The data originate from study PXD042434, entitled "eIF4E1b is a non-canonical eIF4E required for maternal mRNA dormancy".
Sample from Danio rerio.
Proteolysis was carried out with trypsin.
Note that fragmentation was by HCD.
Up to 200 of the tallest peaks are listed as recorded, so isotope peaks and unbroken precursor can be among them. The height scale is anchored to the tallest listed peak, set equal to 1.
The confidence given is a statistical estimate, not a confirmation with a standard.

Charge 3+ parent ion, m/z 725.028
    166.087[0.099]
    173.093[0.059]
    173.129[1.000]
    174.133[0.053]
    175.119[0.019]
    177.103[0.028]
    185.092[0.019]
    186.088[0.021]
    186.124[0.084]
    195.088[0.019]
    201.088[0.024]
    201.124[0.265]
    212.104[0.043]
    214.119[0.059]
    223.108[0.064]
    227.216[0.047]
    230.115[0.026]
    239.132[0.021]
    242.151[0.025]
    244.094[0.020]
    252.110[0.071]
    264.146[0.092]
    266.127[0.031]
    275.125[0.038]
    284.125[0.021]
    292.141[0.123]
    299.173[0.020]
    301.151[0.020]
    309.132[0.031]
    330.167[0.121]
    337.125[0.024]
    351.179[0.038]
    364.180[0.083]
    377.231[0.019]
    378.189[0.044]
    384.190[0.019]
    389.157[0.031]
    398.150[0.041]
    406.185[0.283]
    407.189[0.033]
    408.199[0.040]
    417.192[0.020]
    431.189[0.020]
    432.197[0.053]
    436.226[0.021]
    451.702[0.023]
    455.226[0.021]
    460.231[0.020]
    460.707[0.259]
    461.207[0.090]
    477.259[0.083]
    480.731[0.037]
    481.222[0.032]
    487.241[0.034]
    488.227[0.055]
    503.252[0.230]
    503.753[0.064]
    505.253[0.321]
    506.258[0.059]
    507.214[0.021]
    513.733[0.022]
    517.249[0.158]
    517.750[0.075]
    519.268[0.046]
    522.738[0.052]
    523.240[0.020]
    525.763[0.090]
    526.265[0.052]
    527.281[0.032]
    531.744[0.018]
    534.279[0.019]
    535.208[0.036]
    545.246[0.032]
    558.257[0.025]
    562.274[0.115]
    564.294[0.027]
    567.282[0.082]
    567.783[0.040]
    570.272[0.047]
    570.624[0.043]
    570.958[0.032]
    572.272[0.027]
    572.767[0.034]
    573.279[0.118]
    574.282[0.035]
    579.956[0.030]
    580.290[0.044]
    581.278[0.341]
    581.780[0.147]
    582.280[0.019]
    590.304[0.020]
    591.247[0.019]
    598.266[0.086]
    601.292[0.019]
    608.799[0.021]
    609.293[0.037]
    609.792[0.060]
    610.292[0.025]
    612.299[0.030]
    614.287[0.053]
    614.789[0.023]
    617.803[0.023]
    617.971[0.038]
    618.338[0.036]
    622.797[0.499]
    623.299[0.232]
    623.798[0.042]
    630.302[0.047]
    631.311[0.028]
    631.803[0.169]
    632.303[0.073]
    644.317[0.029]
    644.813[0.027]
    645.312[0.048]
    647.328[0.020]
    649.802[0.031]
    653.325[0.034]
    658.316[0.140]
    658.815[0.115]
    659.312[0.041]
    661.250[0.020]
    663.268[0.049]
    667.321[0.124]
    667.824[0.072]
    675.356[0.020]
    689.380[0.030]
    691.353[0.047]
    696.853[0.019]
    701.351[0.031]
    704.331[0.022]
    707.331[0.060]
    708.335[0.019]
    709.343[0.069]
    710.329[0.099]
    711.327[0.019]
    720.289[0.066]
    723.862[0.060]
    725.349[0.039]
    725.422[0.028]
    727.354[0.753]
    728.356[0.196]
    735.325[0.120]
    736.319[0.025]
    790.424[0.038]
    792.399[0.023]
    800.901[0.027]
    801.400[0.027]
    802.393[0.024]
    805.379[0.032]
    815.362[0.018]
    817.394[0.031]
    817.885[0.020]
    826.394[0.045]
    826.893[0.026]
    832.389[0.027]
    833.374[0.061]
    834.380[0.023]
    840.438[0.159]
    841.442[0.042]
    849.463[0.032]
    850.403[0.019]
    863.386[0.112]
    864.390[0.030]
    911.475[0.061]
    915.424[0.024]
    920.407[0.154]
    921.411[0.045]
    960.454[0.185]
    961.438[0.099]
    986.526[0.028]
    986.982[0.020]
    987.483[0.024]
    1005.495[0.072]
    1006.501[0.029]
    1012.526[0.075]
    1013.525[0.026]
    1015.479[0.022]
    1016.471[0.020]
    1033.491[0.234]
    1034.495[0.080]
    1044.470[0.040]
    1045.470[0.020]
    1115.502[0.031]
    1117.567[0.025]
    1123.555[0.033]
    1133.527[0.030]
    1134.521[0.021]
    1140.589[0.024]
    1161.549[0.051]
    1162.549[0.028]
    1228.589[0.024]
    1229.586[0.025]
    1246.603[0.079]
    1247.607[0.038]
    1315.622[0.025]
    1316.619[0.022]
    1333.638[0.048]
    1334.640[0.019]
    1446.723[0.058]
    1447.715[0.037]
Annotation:
y1 +F: 166.09
y2 +G: 223.11
y5 +HNV: 573.28
y6 +G: 630.30
y7 +P: 727.35
y7^2: 364.18
y8 +L: 840.44
y9 +A: 911.48
y10 +T: 1012.53
y11 +Q: 1140.59
y18^2: 986.98
b2 +SI: 201.12
b3 +E: 330.17
b5 +MH: 598.27
b6 +H: 735.33
b7 +Q: 863.39
b7^2: 432.20
b8 +G: 920.41
b8^2: 460.71
b9 +L: 1033.49
b9^2: 517.25
b10 +Q: 1161.55
b10^2: 581.28
b11^2 +T: 631.80
b12 +A: 1333.64
b12^2: 667.32
b13 +L: 1446.72
b15^2 +PG: 800.90
y7-NH3: 710.33
y11-NH3: 1123.56
y12-H2O^2: 618.34
y13-NH3^2: 647.33
b8-H2O^2: 451.70
b9-H2O: 1015.48
b10-H2O^2: 572.27
b10-NH3^2: 572.77
b11-H2O^2: 622.80
b12-H2O: 1315.62
b12-H2O^2: 658.32
a2: 173.13
a5: 570.27
a6: 707.33
a9: 1005.50
int TA: 173.09
int QG: 186.09
int NV-CO: 186.12
int GH: 195.09
int QT-H2O: 212.10
int NV: 214.12
int QT: 230.12
int LQ: 242.15
int HN: 252.11
int HQ: 266.13
int HH: 275.13
int PGH: 292.14
int QGL: 299.17
int QTA: 301.15
int GHN: 309.13
int HNV: 351.18
int EMH: 398.15
int PGHN: 406.19
int GHNV: 408.20
int PGHNV: 505.25
int EMHH: 535.21
int PGHNVG: 562.27
a2 M+1: 174.13
int PGHN M+1: 407.19
b8^2 M+1: 461.21
int PGHNV M+1: 506.26
b9^2 M+1: 517.75
y5 M+1: 574.28
b10^2 M+1: 581.78
b10^2 M+2: 582.28
b11-H2O^2 M+1: 623.30
b11-H2O^2 M+2: 623.80
y6 M+1: 631.31
b11^2 M+1: 632.30
b12-H2O^2 M+1: 658.82
b12-H2O^2 M+2: 659.31
b12^2 M+1: 667.82
a6 M+1: 708.34
y7-NH3 M+1: 711.33
y7 M+1: 728.36
b15^2 M+1: 801.40
y8 M+1: 841.44
b7 M+1: 864.39
b8 M+1: 921.41
y18^2 M+1: 987.48
a9 M+1: 1006.50
y10 M+1: 1013.53
b9 M+1: 1034.50
b10 M+1: 1162.55
b12-H2O M+1: 1316.62
b12 M+1: 1334.64
b13 M+1: 1447.72
Candidates, best first:
1. SIEMHHQGLQTALPGHNVGF: near certain, 99%
Mods: none
Theoretical neutral mass: 2172.0535 Da
Cleavages seen: 15 of 19
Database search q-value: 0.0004
Peptide ends: one end was not made by the enzyme
Order not fixed by the main ion series: S1-I2, M4-H5, H16-V18